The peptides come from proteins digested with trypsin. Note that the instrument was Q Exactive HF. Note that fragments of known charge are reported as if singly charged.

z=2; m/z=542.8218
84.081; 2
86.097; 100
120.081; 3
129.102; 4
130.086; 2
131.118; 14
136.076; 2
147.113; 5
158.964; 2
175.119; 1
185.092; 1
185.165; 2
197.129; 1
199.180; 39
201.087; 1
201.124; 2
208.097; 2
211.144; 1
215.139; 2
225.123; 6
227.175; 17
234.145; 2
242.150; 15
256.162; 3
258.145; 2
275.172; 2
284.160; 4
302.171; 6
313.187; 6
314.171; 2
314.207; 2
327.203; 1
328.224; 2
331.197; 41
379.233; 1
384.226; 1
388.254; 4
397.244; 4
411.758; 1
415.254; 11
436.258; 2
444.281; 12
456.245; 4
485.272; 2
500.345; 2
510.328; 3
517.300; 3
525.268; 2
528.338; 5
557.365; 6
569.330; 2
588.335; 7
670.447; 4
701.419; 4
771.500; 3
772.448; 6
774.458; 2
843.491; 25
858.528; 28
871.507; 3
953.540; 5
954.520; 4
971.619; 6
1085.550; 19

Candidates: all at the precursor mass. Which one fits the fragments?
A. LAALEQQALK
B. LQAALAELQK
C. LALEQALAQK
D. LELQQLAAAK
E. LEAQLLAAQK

B (LQAALAELQK).

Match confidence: very high
Identified fragments:
84.081	immonium K-NH3
86.097	immonium L/I
129.102	y1-H2O+
130.086	y1-NH3+
147.113	y1+
201.087	int. AE
225.123	b2-NH3+
242.150	b2+
258.145	y2-NH3+
275.172	y2+
313.187	b3+
314.171	int. LAE
327.203	int. AALA
384.226	b4+
388.254	y3+
517.300	y4+
588.335	y5+
701.419	y6+
772.448	y7+
843.491	y8+
953.540	y9-H2O+
954.520	y9-NH3+